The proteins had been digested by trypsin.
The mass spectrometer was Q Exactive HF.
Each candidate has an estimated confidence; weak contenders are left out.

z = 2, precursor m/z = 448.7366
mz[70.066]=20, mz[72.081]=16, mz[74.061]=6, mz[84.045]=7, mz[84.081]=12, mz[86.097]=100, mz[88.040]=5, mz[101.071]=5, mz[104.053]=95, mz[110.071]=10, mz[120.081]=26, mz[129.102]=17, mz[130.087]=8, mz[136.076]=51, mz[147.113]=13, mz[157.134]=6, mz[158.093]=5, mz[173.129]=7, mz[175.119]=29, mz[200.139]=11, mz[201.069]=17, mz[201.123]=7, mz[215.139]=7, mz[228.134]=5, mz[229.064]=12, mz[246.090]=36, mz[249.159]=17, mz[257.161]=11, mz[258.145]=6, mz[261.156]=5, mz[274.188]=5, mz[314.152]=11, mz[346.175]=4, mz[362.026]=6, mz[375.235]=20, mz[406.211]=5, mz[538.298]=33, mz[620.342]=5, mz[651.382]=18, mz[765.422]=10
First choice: MNIYTVR
Estimated confidence: firm
Modifications: none
Calculated mass: 895.4586 Da
Error: +0.1 ppm
Explained intensity: 69%
Backbone bonds with an ion: 6 of 6
Measured neutral mass: 895.459 Da
Peak annotations: 72.081 immonium V | 74.061 immonium T | 86.097 immonium L/I | 104.053 immonium M | 136.076 immonium Y | 158.093 y1-NH3 | 173.129 internal-TV-CO | 175.119 y1 | 200.139 internal-NI-CO | 201.123 internal-TV | 228.134 internal-NI | 229.064 b2-NH3 | 246.090 b2 | 257.161 y2-NH3 | 274.188 y2 | 375.235 y3 | 538.298 y4 | 651.382 y5 | 765.422 y6